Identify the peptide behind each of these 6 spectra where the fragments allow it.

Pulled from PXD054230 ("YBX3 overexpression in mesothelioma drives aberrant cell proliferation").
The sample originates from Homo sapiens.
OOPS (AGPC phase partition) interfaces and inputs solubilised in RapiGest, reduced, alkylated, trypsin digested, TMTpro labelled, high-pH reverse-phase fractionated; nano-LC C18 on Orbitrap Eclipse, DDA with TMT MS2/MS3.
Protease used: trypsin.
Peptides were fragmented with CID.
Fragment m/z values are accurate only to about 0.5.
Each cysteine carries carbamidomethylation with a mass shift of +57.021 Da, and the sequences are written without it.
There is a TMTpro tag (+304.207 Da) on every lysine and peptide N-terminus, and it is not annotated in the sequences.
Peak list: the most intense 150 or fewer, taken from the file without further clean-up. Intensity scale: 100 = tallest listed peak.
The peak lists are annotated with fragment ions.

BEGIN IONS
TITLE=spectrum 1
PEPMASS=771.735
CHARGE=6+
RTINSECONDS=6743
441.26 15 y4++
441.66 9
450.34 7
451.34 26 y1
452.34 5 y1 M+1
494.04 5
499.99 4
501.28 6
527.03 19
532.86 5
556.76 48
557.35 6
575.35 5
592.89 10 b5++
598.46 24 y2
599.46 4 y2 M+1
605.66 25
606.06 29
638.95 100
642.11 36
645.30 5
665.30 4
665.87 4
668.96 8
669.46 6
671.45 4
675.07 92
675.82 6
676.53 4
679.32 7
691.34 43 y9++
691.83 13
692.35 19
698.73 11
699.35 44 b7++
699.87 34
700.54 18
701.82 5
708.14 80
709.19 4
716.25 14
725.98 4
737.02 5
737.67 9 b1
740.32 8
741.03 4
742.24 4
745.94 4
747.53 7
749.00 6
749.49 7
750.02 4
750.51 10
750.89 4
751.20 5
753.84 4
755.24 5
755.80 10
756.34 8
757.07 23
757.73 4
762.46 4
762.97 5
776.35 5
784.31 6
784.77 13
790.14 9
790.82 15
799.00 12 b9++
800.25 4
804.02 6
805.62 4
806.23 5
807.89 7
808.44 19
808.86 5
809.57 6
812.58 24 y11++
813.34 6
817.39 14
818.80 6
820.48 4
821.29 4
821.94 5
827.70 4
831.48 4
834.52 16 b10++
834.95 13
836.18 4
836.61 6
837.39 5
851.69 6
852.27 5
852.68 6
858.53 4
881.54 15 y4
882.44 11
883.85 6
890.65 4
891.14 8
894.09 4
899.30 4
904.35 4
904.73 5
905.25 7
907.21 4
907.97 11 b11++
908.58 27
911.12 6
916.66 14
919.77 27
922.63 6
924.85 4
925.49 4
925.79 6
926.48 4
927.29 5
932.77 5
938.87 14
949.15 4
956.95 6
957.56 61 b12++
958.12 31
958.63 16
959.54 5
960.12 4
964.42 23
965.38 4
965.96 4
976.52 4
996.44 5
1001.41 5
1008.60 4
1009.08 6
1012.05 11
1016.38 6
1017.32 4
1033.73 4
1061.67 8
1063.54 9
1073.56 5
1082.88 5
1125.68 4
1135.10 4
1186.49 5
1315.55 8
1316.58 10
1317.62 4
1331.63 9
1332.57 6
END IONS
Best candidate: KIGYNPDTVAFVPISGWNGDNM(ox)LEPSANMPWFK via the M+1 peak
Reliability: 60%
Alternative assignments: KIGYNPDTVAFVPISGWNGDNMLEPSANM(ox)PWFK via the M+1 peak (20%)
The site of the modification is ambiguous.
Precursor neutral mass: 4624.366 Da (M+1 peak)

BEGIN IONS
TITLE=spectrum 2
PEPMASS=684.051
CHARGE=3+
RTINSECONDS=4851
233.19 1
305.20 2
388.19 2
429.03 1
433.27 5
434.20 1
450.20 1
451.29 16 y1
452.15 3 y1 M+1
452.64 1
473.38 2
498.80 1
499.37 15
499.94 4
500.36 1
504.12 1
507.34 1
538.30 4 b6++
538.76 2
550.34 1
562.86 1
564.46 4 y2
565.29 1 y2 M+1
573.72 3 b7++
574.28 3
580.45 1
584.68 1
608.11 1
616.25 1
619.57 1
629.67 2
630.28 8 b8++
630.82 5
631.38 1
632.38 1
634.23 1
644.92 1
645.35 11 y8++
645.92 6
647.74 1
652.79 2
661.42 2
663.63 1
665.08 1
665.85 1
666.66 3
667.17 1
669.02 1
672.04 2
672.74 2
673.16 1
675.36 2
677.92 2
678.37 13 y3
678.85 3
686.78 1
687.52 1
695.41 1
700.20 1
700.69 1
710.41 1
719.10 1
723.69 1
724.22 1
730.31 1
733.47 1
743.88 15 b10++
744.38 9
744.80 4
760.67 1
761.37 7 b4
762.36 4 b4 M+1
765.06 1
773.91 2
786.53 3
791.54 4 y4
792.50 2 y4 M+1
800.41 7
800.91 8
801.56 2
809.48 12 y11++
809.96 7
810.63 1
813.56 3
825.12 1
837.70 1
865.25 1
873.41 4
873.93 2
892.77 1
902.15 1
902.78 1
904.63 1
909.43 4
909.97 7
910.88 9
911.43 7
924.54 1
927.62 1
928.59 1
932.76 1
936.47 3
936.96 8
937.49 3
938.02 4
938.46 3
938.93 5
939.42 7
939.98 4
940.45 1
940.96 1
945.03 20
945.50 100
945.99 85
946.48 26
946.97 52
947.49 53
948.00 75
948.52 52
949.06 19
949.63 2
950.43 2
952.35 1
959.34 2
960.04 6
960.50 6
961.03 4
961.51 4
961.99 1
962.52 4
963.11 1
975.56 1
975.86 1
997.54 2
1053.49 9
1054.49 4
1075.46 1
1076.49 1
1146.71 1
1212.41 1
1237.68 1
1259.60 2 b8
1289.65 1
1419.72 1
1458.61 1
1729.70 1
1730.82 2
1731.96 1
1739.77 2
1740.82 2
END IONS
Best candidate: QAQEYEALLNIK with a sodium ion in place of a proton (+21.982 Da) (unlocalised)
Reliability: 40%
Precursor neutral mass: 2049.131 Da

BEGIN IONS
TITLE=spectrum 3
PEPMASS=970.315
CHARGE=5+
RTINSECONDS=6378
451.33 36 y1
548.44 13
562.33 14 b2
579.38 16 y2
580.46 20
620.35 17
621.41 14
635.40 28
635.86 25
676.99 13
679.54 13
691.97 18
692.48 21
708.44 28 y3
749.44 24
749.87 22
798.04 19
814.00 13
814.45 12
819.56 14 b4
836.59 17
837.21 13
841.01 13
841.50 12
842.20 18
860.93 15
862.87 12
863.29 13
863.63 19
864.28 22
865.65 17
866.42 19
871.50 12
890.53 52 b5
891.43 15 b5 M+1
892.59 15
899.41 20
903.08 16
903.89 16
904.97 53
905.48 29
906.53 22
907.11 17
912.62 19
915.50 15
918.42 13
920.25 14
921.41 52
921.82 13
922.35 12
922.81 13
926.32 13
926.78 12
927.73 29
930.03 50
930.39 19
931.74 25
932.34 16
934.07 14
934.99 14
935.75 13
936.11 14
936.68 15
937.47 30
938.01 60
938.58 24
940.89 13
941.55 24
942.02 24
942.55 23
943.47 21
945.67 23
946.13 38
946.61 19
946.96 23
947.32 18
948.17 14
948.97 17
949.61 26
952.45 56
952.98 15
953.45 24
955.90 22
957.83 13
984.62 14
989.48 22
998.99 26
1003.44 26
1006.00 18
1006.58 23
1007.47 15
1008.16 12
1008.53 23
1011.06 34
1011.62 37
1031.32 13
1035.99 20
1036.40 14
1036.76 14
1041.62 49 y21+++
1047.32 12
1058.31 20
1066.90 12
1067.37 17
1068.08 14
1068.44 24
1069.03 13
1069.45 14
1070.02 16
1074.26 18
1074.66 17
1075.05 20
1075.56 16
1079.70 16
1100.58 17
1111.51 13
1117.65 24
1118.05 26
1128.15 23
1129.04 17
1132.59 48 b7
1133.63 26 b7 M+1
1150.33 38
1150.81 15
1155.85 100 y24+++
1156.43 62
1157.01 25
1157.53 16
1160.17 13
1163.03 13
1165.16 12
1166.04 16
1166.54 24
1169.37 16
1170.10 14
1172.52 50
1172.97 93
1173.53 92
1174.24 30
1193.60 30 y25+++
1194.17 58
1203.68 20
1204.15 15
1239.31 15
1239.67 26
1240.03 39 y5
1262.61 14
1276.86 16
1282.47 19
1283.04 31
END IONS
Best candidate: EQQEAIEHIDEVQNEIDRLNEQASEEILKVEQK via the M+1 peak
Reliability: 95%
Modified residues: only the fixed ones
Precursor neutral mass: 4846.539 Da (M+1 peak)

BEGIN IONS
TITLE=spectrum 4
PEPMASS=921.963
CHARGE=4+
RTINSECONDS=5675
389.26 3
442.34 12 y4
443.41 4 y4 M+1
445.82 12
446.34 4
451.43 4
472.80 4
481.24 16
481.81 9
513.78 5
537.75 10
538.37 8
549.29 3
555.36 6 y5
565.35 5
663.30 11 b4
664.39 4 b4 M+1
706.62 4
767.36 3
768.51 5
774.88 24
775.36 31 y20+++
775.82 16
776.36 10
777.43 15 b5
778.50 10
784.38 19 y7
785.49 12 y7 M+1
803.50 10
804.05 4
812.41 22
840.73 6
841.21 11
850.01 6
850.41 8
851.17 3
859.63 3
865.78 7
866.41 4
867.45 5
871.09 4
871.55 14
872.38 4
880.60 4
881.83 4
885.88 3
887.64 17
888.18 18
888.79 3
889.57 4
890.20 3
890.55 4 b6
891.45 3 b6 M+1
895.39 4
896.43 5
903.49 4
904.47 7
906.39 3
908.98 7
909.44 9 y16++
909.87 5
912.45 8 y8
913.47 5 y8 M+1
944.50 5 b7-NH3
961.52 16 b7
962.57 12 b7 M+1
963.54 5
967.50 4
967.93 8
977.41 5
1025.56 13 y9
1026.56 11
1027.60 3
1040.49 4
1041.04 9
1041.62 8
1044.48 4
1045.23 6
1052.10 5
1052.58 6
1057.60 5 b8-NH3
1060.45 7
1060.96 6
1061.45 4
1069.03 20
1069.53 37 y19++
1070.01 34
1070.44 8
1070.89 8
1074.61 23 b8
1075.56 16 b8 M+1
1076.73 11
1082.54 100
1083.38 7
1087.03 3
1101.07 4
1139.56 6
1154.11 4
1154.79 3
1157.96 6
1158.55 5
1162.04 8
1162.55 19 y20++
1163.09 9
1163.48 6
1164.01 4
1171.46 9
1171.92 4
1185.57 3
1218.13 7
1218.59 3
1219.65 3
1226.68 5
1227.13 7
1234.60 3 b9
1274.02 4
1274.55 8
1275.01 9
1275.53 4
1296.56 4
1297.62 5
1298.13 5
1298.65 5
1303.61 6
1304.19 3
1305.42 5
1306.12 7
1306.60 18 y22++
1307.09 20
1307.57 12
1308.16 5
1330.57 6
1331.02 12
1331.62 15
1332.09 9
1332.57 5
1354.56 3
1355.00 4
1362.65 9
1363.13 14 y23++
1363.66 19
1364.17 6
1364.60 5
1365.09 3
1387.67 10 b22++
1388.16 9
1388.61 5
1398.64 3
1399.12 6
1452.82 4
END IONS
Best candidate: ETGANLAICQWGFDDEANHLLLQNN(deam)LPAVR
Reliability: 60%
Alternative assignments: ETGANLAICQWGFDDEANHLLLQN(deam)NLPAVR (30%)
The site of the modification is ambiguous.
Precursor neutral mass: 3683.823 Da

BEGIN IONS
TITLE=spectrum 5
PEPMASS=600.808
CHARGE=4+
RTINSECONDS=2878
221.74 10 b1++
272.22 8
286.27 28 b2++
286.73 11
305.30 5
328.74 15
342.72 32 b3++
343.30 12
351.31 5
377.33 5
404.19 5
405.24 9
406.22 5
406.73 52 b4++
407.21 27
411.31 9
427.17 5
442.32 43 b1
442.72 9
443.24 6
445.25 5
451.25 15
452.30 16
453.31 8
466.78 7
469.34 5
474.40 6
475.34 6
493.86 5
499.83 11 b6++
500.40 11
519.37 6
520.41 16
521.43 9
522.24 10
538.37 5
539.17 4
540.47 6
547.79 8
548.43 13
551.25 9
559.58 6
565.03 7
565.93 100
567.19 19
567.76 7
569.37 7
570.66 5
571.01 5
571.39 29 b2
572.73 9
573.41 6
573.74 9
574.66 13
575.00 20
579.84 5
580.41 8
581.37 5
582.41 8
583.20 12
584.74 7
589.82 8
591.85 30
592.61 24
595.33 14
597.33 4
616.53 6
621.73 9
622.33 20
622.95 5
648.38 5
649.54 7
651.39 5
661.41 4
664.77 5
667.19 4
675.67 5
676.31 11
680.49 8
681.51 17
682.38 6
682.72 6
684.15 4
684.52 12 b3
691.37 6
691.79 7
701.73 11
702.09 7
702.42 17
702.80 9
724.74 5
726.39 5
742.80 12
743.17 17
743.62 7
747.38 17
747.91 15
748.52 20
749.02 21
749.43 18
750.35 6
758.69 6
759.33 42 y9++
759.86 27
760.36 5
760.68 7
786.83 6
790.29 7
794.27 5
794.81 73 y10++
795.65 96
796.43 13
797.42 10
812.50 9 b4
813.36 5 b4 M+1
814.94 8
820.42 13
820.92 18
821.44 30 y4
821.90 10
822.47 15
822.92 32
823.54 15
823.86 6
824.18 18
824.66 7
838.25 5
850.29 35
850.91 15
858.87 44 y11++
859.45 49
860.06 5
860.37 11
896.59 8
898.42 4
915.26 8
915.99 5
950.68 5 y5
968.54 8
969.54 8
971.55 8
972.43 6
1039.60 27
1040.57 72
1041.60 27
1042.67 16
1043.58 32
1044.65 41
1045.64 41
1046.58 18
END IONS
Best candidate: HELQAN(deam)CYEEVKDR
Reliability: 95%
Modified residues: deamidation on N6
Precursor neutral mass: 2399.203 Da

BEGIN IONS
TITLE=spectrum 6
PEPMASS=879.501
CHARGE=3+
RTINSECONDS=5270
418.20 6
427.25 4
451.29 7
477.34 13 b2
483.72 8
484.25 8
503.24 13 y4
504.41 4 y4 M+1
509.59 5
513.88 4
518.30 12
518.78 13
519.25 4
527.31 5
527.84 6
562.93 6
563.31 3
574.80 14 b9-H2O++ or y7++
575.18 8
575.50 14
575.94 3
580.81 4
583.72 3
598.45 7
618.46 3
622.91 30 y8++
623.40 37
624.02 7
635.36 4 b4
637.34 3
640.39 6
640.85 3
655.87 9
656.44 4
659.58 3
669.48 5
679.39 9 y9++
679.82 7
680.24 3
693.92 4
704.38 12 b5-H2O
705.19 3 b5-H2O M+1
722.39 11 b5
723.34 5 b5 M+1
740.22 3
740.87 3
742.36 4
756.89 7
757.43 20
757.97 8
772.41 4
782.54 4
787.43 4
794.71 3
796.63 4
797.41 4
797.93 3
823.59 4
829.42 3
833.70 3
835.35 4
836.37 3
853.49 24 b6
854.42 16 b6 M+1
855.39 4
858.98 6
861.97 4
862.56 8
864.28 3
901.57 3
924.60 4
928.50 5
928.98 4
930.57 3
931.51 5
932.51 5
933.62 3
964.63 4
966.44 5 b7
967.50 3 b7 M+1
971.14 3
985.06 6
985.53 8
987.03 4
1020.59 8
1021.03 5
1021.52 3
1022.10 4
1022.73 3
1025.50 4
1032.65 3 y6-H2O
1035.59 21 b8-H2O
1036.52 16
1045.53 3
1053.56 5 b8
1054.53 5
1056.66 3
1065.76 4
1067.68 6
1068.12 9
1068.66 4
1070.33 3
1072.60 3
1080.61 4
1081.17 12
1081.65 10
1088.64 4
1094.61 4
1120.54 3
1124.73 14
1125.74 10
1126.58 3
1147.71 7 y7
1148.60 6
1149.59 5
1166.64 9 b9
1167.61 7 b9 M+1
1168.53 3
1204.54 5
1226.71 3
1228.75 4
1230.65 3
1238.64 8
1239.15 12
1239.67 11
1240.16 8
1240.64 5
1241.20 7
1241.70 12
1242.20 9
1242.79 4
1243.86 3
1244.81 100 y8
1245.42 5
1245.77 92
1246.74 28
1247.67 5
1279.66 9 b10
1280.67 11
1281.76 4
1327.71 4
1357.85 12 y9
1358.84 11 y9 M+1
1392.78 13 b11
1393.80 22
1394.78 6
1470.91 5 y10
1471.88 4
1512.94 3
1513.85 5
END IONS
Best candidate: GN(deam)GTSMISLIIPPKDQISR
Reliability: 98%
Modified residues: deamidation on N2
Precursor neutral mass: 2635.481 Da